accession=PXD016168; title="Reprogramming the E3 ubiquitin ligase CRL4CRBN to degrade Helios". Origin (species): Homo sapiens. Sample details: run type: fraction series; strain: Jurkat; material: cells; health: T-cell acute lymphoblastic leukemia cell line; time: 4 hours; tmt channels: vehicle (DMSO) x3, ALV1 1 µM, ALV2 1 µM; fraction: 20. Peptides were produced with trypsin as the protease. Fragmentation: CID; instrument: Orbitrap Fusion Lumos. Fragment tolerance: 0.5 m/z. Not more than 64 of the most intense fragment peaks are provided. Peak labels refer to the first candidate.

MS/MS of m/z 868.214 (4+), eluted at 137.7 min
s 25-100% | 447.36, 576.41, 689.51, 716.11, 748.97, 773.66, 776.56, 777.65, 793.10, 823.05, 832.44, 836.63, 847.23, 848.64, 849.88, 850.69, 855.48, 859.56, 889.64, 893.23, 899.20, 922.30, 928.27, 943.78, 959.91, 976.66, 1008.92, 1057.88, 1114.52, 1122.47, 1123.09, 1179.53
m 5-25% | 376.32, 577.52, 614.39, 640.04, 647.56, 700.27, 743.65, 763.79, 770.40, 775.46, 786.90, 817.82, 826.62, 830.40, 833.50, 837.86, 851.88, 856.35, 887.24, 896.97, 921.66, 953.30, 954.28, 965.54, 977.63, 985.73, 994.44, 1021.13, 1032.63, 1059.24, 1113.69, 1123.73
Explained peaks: 376.32 (y1 +K(tmt)) | 447.36 (y2 +A) | 576.41 (y3 +E) | 689.51 (y4 +I) | 776.56 (y5 +S) | 889.64 (y6 +L) | 976.66 (y7 +S) | 1113.69 (y8 +H) | 793.10 (y12 2+) | 614.39 (b3 +(tmt)-RLD) | 647.56 (b9 2+) | 716.11 (b10 2+ +H) | 773.66 (b11 2+ +D) | 830.40 (b12 2+ +N) | 887.24 (b13 2+ +L) | 943.78 (b14 2+ +L) | 1122.47 (b17 2+ +TEQ) | 748.97 (b17 3+) | 1179.53 (b18 2+ +I) | 832.44 (b19 3+ +H) | 1008.92 (b24 3+) | 954.28 (y15-H2O 2+) | 965.54 (a6 or b23 3+) | 577.52 (y3 isotope) | 777.65 (y5 isotope) | 977.63 (y7 isotope)
Rank 1: (tmt)-RLDYESQTAHDNLLTEQIHSLSIEAK(tmt) [secure, 99%]
Mods: a TMT 6/10/11-plex tag on the N-terminus and a TMT 6/10/11-plex tag on K26; Formula: C145[13C]8H247N39[15N]2O50; Calculated mass: 3468.8255 Da; Matched intensity: 46%; Cleavages seen: 16 of 25; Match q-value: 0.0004; Species: Homo sapiens; Residues whose order the peaks leave open: R1-D3, Y4-A9, T15-Q17